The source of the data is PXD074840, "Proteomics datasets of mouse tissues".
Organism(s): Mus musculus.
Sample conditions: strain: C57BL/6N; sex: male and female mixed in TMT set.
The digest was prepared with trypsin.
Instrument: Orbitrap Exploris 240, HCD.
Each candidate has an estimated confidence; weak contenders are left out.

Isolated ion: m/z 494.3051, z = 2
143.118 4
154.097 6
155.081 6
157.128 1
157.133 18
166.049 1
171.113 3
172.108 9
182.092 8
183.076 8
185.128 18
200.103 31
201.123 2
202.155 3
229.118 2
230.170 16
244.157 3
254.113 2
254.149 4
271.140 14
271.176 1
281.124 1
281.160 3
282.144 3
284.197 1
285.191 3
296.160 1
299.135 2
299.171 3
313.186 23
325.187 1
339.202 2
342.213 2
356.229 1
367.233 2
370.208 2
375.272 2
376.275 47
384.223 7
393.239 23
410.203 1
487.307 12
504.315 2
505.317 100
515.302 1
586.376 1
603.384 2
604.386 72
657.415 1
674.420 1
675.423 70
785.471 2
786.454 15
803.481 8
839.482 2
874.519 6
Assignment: IAQAVEK[TMT6plex], 99%
Mass error: -0.7 ppm; Share of listed intensity explained: 88%; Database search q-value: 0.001; Protein match: Beta-enolase (Eno3, P21550); Protein's organism: Mus musculus; Neutral mass: 986.596 Da; Order not shown by the fragments: none
Fragment assignments: y1 = 376.275, y2 = 505.317, y3 = 604.386, y4 = 675.423, y5 = 803.481, y6 = 874.519, b2 = 185.128, b3 = 313.186, b4 = 384.223, y2-H2O = 487.307, y3-H2O = 586.376, y4-H2O = 657.415, y5-H2O = 785.471, y5-NH3 = 786.454, y5-H2O 2+ = 393.239, b3-NH3 = 296.160, a2 = 157.133, a3 = 285.191, a4 = 356.229, internal AV-CO = 143.118, internal AV = 171.113, internal AQ-CO = 172.108, internal AQ = 200.103, internal VE-CO = 201.123, internal VE = 229.118, internal AQA = 271.140, internal QAV = 299.171, internal AQAV = 370.208, whole tag = 230.170